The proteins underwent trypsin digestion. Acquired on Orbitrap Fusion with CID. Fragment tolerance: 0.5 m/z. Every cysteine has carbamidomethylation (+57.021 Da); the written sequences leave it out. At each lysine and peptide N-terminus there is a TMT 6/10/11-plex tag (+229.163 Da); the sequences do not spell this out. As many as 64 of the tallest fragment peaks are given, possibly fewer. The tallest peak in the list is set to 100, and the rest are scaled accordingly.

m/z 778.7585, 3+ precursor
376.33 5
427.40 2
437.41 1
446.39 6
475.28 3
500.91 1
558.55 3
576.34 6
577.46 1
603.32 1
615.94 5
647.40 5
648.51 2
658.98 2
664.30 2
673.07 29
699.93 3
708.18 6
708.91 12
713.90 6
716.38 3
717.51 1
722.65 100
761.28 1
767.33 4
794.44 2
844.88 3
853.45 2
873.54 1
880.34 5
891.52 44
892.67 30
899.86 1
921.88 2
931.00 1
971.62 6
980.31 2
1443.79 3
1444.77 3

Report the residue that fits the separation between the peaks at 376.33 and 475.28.
Gap: 98.95 | Match: valine (V) | Residue mass: 99.07

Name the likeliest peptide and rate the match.
1. ELMIHFDDNVPFATVK	secure

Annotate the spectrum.
722.65 b(10)++; 891.52 y(6); 892.67 y(6) isotope; 673.07 b(9)++; 446.39 y(6)++; 576.34 y(3); 376.33 y(1); 647.40 y(4); 1444.77 b(10) isotope; 1443.79 b(10); 844.88 b(12)++; 716.38 b(4); 475.28 y(2); 427.40 b(5)++; 794.44 y(5); 853.45 b(5); 648.51 y(4) isotope; 577.46 y(3) isotope; 603.32 b(3); 717.51 b(4) isotope